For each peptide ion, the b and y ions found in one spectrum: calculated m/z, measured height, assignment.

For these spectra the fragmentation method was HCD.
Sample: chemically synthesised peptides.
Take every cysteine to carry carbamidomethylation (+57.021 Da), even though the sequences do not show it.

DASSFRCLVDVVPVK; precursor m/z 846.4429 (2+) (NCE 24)
147.113   13% [y_1]
246.181   2% [y_2]
343.234   100% [y_3]
442.302   9% [y_4]
469.213   1% [b_8 2+]
518.748   1% [b_9 2+]
541.371   23% [y_5]
576.261   15% [b_10 2+]
625.795   12% [b_11 2+]
656.398   3% [y_6]
664.305   1% [b_6]
675.330   5% [b_12 2+]
723.856   3% [b_13 2+]
753.411   2% [y_13 2+]
773.390   1% [b_14 2+]
788.929   32% [y_14 2+]
937.420   1% [b_8]
1028.581   1% [y_9]
1036.488   5% [b_9]
1151.515   31% [b_10]
1250.583   13% [b_11]
1349.652   81% [b_12]
1545.773   7% [b_14]

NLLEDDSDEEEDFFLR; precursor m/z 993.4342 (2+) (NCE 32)
175.119   25% [y_1]
228.134   100% [b_2]
288.203   15% [y_2]
341.218   72% [b_3]
435.271   23% [y_3]
470.261   5% [b_4]
582.340   53% [y_4]
585.288   1% [b_5]
697.367   24% [y_5]
700.315   1% [b_6]
826.409   21% [y_6]
879.871   1% [y_14 2+]
955.452   25% [y_7]
1084.495   32% [y_8]
1199.521   24% [y_9]
1286.554   37% [y_10]
1401.580   30% [y_11]
1516.607   54% [y_12]
1645.650   48% [y_13]
1758.734   22% [y_14]

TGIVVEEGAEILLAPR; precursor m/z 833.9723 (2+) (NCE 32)
159.076   8% [b_2]
175.119   10% [y_1]
272.160   96% [b_3]
371.229   46% [b_4]
456.293   18% [y_4]
470.297   12% [b_5]
569.377   21% [y_5]
599.327   6% [y_11 2+]
599.340   6% [b_6]
682.461   18% [y_6]
728.383   4% [b_7]
811.504   21% [y_7]
856.441   2% [b_9]
882.541   16% [y_8]
939.562   79% [y_9]
985.484   5% [b_10]
1068.605   60% [y_10]
1098.568   2% [b_11]
1197.647   100% [y_11]
1296.716   83% [y_12]
1395.773   23% [b_14]
1395.784   23% [y_13]

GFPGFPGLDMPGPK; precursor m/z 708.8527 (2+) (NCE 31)
205.097   2% [b_2]
244.166   1% [y_2]
301.187   1% [y_3]
302.150   27% [b_3]
359.171   7% [b_4]
398.240   16% [y_4]
456.236   19% [y_9 2+]
506.240   9% [b_5]
529.280   9% [y_5]
529.771   10% [y_10 2+]
606.808   41% [y_12 2+]
644.307   4% [y_6]
680.342   1% [y_13 2+]
757.391   2% [y_7]
814.413   9% [y_8]
911.466   100% [y_9]
1058.534   5% [y_10]
1115.555   9% [y_11]
1212.608   6% [y_12]

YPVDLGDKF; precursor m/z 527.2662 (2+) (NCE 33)
166.086   47% [y_1]
261.123   37% [b_2]
294.181   29% [y_2]
360.192   7% [b_3]
409.208   8% [y_3]
445.735   100% [y_8 2+]
466.230   25% [y_4]
475.219   13% [b_4]
579.314   34% [y_5]
588.303   4% [b_5]
645.324   2% [b_6]
694.341   70% [y_6]
760.351   13% [b_7]
793.409   57% [y_7]
888.446   3% [b_8]
890.462   45% [y_8]

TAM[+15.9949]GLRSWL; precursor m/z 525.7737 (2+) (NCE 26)
132.102   18% [y_1]
173.092   45% [b_2]
318.181   5% [y_2]
320.127   7% [b_3]
367.187   2% [b_7 2+]
377.149   4% [b_4]
405.213   3% [y_3]
439.731   83% [y_7 2+]
460.226   20% [b_8 2+]
475.250   23% [y_8 2+]
490.233   3% [b_5]
561.314   20% [y_4]
646.334   10% [b_6]
674.398   9% [y_5]
731.420   96% [y_6]
733.366   13% [b_7]
878.455   100% [y_7]
919.445   20% [b_8]
949.492   6% [y_8]

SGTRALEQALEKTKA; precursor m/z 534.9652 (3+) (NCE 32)
145.061   8% [b_2]
218.150   15% [y_2]
224.150   2% [y_4 2+]
237.127   4% [b_5 2+]
246.108   2% [b_3]
288.671   3% [y_5 2+]
293.669   7% [b_6 2+]
319.198   23% [y_3]
345.213   33% [y_6 2+]
358.190   29% [b_7 2+]
380.732   17% [y_7 2+]
402.210   9% [b_4]
422.220   61% [b_8 2+]
444.761   9% [y_8 2+]
447.293   32% [y_4]
457.738   28% [b_9 2+]
473.247   14% [b_5]
509.282   3% [y_9 2+]
514.280   3% [b_10 2+]
576.335   66% [y_5]
586.331   57% [b_6]
642.849   1% [b_12 2+]
689.419   63% [y_6]
693.373   11% [b_13 2+]
715.373   100% [b_7]
729.917   5% [y_13 2+]
757.420   8% [b_14 2+]
758.428   10% [y_14 2+]
760.456   44% [y_7]
843.432   40% [b_8]
888.515   7% [y_8]
914.469   44% [b_9]
1017.557   2% [y_9]
1027.553   5% [b_10]
1156.596   6% [b_11]

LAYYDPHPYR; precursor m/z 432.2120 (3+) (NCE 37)
175.119   24% [y_1]
185.128   9% [b_2]
218.121   1% [y_3 2+]
286.651   18% [y_4 2+]
335.177   17% [y_5 2+]
338.182   4% [y_2]
392.690   1% [y_6 2+]
435.235   100% [y_3]
474.222   1% [y_7 2+]
572.294   13% [y_4]
669.347   89% [y_5]
784.374   4% [y_6]
947.437   3% [y_7]

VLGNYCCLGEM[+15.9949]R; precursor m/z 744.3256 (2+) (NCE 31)
175.119   68% [y_1]
213.160   85% [b_2]
270.181   26% [b_3]
322.154   38% [y_2]
384.224   14% [b_4]
451.197   22% [y_3]
508.218   100% [y_4]
547.287   16% [b_5]
621.302   38% [y_5]
781.333   76% [y_6]
941.364   69% [y_7]
1104.427   25% [y_8]
1275.491   52% [y_10]

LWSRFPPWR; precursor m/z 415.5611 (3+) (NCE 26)
175.119   6% [y_1]
278.156   3% [y_4 2+]
300.171   3% [b_2]
387.203   1% [b_3]
458.251   13% [y_3]
473.256   69% [y_7 2+]
543.304   2% [b_4]
555.304   8% [y_4]
566.296   100% [y_8 2+]
690.372   5% [b_5]
702.372   3% [y_5]